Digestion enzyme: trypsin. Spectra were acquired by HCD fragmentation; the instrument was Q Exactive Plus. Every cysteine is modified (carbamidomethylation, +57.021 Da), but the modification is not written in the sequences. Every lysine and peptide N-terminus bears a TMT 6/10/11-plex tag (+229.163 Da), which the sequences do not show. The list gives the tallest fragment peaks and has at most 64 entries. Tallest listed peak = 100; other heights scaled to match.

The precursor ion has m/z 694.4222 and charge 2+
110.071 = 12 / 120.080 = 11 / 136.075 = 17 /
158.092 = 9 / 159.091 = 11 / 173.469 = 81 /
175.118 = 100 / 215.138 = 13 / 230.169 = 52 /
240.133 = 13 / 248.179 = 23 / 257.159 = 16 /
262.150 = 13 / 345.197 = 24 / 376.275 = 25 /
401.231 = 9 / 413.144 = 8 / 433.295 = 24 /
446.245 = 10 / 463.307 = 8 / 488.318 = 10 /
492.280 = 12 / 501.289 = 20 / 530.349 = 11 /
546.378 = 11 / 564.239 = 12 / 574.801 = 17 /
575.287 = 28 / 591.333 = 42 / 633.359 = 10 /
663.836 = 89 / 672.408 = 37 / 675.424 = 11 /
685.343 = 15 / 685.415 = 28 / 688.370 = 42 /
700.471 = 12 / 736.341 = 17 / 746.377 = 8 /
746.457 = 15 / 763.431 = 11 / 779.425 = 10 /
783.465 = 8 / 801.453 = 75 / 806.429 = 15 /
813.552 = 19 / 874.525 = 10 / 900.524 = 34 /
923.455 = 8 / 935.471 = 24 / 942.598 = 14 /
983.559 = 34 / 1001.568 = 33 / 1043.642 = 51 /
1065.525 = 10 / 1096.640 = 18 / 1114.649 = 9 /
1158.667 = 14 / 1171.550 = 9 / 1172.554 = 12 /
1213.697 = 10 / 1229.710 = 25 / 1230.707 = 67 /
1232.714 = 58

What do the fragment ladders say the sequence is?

The precursor appears at m/z 694.4222 with charge 2+; its neutral mass is 1386.830 Da.

Reading from the C-terminal end, the y series starts at water plus a proton (19.018):
y1 175.118: +156.100 = R
y(n) 488.318: +313.200 = a stretch that the mass alone does not identify
y(n) 700.471: +212.153 = possibly L/I + V
y(n) 813.552: +113.081 = L/I
y(n) 942.598: +129.046 = E
y(n) 1043.642: +101.044 = T
Delta (MH+ - last y): 344.20 = D with the terminal +229.16

The b ions, taken from the N-terminus, build up from a proton (1.007):
b1 345.197: +344.190 = D with the terminal +229.16
b2 446.245: +101.048 = T
b3 575.287: +129.042 = E
b4 688.370: +113.083 = L/I
b5 801.453: +113.083 = L/I
b6 900.524: +99.071 = V
b7 1001.568: +101.044 = T
b8 1114.649: +113.081 = L/I
What remains between the final b ion and the whole peptide (MH+, less water)? 255.18 = possibly R + V

Across the two ladders, b 1114.649 to the complement of y 175.118: 99.08 = V

So the match is DTELLVTLVR, and its mass works out to 1386.829 Da. The mass differences alone cannot distinguish L from I.

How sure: high, 99%
Identified fragments:
* 175.118 = y1
* 488.318 = y4
* 700.471 = y6
* 813.552 = y7
* 942.598 = y8
* 1043.642 = y9
* 345.197 = b1
* 446.245 = b2
* 575.287 = b3
* 688.370 = b4
* 801.453 = b5
* 900.524 = b6
* 1001.568 = b7
* 1114.649 = b8
* 158.092 = y1-NH3
* 257.159 = y2-NH3
* 983.559 = b7-H2O
* 1096.640 = b8-H2O
* 685.415 = prec-H2O++
* 230.169 = cleaved tag